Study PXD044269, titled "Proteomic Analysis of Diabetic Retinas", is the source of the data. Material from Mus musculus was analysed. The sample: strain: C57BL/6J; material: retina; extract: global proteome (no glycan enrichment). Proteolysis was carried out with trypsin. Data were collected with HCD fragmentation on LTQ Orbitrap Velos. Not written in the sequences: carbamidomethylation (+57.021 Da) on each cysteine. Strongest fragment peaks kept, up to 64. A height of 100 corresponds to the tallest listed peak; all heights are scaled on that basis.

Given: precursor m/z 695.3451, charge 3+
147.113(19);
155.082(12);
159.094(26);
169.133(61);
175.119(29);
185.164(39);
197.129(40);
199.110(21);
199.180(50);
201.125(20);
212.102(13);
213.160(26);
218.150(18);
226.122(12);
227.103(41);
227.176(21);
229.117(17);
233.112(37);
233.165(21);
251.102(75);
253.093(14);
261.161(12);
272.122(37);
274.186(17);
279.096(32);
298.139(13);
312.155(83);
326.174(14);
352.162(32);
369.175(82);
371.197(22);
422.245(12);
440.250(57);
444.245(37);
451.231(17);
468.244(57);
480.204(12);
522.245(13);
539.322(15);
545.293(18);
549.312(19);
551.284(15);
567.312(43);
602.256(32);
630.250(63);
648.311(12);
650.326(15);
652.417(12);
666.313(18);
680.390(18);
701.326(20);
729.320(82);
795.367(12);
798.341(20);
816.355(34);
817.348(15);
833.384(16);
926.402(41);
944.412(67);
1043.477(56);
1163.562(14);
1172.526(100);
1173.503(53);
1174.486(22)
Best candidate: DYVDHVSQVEPVDGVVLVD (0.90)
Calculated mass: 2083.0110 Da
Error: +1.2 ppm
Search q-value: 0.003
Precursor neutral mass: 2083.013 Da
Peptide ends: one end was not made by the enzyme
Order taken from the database: D1-Y2, V3-H5, P11-L17, V18-D19
Annotated peaks:
233.11 y(2)
251.10 a(2)
272.12 internal-VDG
279.10 b(2)
312.16 internal-PVD
326.17 internal-VEP
352.16 internal-VDH
369.18 internal-PVDG
451.23 internal-VDHV
468.24 internal-PVDGV
522.25 b(9)^2
567.31 internal-PVDGVV
602.26 a(5)
630.25 b(5)
701.33 a(6)
729.32 b(6)
798.34 b(7)-H2O
816.36 b(7)
926.40 b(8)-H2O
944.41 b(8)
1043.48 b(9)
1172.53 b(10)